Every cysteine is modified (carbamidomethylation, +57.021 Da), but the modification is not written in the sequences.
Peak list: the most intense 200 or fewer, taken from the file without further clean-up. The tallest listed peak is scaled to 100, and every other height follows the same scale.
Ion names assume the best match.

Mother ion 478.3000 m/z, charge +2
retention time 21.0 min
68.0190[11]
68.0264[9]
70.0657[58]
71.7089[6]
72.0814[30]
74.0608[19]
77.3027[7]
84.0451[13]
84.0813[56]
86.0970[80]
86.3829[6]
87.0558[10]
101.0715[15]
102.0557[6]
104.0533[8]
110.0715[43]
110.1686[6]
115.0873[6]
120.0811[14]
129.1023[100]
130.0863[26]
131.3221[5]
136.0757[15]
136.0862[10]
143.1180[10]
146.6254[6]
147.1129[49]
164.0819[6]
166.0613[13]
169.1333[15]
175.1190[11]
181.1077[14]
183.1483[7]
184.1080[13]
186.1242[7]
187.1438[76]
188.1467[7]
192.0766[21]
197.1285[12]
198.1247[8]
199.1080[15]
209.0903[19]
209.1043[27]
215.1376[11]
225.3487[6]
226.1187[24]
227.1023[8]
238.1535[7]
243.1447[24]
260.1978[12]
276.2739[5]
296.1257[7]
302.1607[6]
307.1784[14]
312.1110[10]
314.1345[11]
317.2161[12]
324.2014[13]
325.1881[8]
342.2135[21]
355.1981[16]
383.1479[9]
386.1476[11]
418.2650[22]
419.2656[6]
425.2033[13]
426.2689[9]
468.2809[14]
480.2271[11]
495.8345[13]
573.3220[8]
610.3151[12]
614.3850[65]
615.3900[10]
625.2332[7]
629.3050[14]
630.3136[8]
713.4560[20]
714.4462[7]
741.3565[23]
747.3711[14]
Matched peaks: imm(P) = 70.0657, imm(V) = 72.0814, imm(T) = 74.0608, imm(K-NH3) = 84.0813, imm(L/I) = 86.0970, a1 = 87.0558, y1-H2O = 129.1023, y1-NH3 = 130.0863, y1 = 147.1129, b2-NH3 = 226.1187, b2 = 243.1447, y2 = 260.1978, y3 = 317.2161, b3-H2O = 324.2014, b3-NH3 = 325.1881, b3 = 342.2135, internal PVTG = 355.1981, y4 = 418.2650, y4 isotope = 419.2656, internal PVTGL = 468.2809, y6 = 614.3850, y6 isotope = 615.3900, y7 = 713.4560
Candidate: NKVPVTGLK, very strong
Molecular formula: C43H78N12O12 | Matched intensity: 49% | Bonds covered: 6 of 8 | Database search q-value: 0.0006

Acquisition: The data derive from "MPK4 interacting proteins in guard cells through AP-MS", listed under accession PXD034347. Organism of origin: Arabidopsis thaliana. 500 epidermal peels ground in buffer; anti-FLAG bead immunoprecipitation with 3xFLAG peptide elution; SDS-PAGE, in-gel trypsin digestion, ZipTip desalting; nanoLC C18 (180 min gradient) on Q Exactive Plus, DDA top10 HCD. The sample: treatment: bait: anti-FLAG immunoprecipitation; extract: anti-FLAG immunoprecipitate. Protease for the digest: trypsin. Which fragmentation method? HCD.